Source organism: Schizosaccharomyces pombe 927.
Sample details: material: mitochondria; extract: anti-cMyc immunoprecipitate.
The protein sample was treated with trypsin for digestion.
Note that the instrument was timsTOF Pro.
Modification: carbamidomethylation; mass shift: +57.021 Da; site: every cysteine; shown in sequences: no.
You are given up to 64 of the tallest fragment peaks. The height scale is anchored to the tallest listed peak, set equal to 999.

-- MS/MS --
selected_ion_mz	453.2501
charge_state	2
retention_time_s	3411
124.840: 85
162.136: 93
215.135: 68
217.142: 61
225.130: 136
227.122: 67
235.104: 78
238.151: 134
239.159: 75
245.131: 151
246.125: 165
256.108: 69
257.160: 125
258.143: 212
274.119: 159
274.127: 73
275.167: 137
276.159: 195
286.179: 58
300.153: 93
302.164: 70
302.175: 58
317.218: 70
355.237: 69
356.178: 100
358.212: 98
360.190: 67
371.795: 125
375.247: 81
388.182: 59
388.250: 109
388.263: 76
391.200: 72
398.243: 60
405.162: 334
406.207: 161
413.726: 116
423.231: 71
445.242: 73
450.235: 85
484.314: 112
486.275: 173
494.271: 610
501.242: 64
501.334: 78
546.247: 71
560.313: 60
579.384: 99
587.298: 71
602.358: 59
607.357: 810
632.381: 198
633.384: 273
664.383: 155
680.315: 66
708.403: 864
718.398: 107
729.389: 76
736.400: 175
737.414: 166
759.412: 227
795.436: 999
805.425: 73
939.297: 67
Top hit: CLMLIQK
Reliability: confident
Mods: only the fixed ones | Molecular formula: C39H72N10O10S2 | Theoretical neutral mass: 904.4874 Da | Error: -2.0 ppm | Source protein: ABC1 family protein C10F6.14c (SPAC10F6.14c, O42653) | Position in protein: 467-473 | Residues whose order the peaks leave open: C1-L2, Q6-K7
Interpreted peaks:
246.125 a2
256.108 b2-H2O
257.160 y2-H2O
258.143 y2-NH3
274.119 b2
275.167 y2
388.250 y3
405.162 b3
484.314 y4-NH3
501.334 y4
632.381 y5